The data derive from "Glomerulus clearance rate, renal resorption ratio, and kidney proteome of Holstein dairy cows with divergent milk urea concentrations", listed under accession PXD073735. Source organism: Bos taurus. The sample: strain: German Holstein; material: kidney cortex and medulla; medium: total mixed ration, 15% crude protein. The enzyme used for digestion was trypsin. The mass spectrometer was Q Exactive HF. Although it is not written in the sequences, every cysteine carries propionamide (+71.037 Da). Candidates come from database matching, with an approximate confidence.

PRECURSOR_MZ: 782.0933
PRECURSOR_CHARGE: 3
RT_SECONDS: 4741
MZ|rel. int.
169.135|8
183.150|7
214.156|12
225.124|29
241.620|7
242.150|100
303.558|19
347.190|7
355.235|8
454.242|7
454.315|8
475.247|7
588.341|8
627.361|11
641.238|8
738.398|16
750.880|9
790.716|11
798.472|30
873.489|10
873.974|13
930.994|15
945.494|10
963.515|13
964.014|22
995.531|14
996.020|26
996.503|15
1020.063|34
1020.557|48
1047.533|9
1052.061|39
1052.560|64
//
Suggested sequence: LQIEDFEARIALM[Oxidation]PLLQAEK
Probability correct: 0.90
Modified residues: oxidation on M13 | Elemental formula: C105H174N26O32S | Calculated mass: 2343.2508 Da | Error: +3.1 ppm | Share of listed intensity explained: 75% | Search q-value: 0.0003 | Neutral mass: 2343.258 Da
Assignments: a(2) (214.16), b(2)-NH3 (225.12), b(2) (242.15), y(3) (347.19), b(3) (355.24), internal-RIAL (454.32), y(4) (475.25), y(5) (588.34), y(7) (798.47), y(15)^2+ (873.49), y(16)^2+ (930.99), y(8) (945.49), y(17)-CH4SO^2+ (963.52), y(17)-CH4SO^2+ M+1 (964.01), y(17)^2+ (995.53), y(18)-CH4SO^2+ (1020.06), y(18)-CH4SO^2+ M+1 (1020.56), y(18)^2+ (1052.06), y(18)^2+ M+1 (1052.56)